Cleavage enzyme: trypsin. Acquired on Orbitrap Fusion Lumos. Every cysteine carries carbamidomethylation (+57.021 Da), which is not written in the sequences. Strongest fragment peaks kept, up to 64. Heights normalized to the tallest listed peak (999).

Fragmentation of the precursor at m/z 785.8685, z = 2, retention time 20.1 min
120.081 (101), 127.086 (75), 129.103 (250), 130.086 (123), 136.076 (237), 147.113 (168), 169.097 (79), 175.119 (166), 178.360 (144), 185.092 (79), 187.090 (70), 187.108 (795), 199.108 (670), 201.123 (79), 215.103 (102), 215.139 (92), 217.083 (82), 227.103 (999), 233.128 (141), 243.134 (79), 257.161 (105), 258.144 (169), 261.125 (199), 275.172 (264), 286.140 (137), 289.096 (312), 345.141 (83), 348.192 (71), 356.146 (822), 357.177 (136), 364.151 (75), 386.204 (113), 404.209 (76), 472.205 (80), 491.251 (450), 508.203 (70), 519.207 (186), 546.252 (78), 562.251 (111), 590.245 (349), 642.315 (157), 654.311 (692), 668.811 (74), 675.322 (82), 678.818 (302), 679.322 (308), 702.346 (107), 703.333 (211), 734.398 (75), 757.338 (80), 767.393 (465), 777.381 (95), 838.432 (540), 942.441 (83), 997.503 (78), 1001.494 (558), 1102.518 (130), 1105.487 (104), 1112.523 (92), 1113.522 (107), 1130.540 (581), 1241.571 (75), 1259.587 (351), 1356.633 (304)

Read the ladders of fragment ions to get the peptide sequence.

With m/z 785.8685 and charge 2+, the precursor has a neutral mass of 1569.722 Da.

y ladder, starting at 19.018 for water plus a proton, read from the C-terminus:
y1 147.113: +128.095 = K
y2 275.172: +128.059 = Q
y3 404.209: +129.037 = E
y4 491.251: +87.042 = S
y5 654.311: +163.060 = Y
y6 767.393: +113.082 = L/I
y7 838.432: +71.039 = A
y8 1001.494: +163.062 = Y
y9 1130.540: +129.046 = E
y10 1259.587: +129.047 = E
y11 1356.633: +97.046 = P
From the last y ion to the whole peptide (MH+): 214.10 = a gap, perhaps D + V

So far the sequence reads [214.10 Da]PEEYALYSEQK, with masses in place of the unread parts. Mass does not tell L from I, so L stands for either.

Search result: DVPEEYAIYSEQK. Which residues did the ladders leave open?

- DV: calculated 214.095, observed 214.10
The peptide's calculated mass is 1569.720 Da.

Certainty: very high
Fragment ions:
129.103: y1-H2O
130.086: y1-NH3
136.076: imm(Y)
147.113: y1
187.108: a2
199.108: int PE-CO
215.103: b2
217.083: int SE
227.103: int PE
257.161: y2-H2O
258.144: y2-NH3
275.172: y2
345.141: int SEQ
348.192: int YAI
356.146: int PEE
364.151: int EYA
386.204: y3-H2O
404.209: y3
491.251: y4
508.203: int YSEQ
519.207: int PEEY
590.245: int PEEYA
654.311: y5
678.818: y11²⁺
679.322: y11²⁺ M+1
703.333: int PEEYAI
767.393: y6
838.432: y7
1001.494: y8
1112.523: y9-H2O
1113.522: y9-NH3
1130.540: y9
1241.571: y10-H2O
1259.587: y10
1356.633: y11